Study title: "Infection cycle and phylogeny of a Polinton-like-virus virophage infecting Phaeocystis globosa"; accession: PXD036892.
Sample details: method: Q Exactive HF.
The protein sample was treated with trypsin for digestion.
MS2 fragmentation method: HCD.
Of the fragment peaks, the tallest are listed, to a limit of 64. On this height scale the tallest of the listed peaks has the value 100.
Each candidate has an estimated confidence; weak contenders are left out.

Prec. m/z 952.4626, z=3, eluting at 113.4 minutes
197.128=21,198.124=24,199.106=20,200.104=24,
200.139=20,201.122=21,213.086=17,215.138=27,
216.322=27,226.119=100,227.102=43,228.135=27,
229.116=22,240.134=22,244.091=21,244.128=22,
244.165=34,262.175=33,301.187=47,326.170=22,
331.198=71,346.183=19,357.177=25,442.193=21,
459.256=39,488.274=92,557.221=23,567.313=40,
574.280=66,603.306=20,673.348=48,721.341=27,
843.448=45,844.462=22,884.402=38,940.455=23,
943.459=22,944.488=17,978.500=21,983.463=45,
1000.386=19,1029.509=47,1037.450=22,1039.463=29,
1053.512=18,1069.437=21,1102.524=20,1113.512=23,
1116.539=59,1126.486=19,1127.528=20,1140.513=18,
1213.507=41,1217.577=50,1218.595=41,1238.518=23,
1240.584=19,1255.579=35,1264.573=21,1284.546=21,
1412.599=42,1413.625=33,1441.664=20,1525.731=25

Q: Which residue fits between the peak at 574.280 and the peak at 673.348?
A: Subtraction gives 99.068, which matches the residue mass of valine (V) (99.068).

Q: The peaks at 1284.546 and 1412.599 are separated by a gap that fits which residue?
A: Observed difference: 128.053. Matching residue: glutamine (Q). Residue mass: 128.059.

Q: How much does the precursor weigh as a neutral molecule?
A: The m/z less the proton mass (1.00728), all multiplied by 3, is 2854.366 Da.

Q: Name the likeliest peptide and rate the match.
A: LPQEVSDDVDDAQLLTSGEGIVN[Deamidated]GAPSK
Posterior probability: 99%
Other candidates: none

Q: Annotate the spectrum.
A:
internal-GAP 226.119
internal-GEG 244.091
y3 331.198
internal-QEV 357.177
y5 459.256
b5 567.313
y6 574.280
y7 673.348
y9 843.448
b8 884.402
b9 983.463
y11 1029.509
y12 1116.539
b11 1213.507
y13 1217.577
b12 1284.546
b13 1412.599
b14 1525.731

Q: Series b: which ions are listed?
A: b5, b8, b9, b11, b12, b13 and b14.

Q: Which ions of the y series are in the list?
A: y3, y5, y6, y7, y9, y11, y12 and y13.

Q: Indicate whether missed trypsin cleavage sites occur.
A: The peptide contains none.

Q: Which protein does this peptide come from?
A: DNA damage-binding protein 1 (PANT1444_LOCUS1173, A0A7S0DXL6, Phaeocystis antarctica), residues 455 to 482.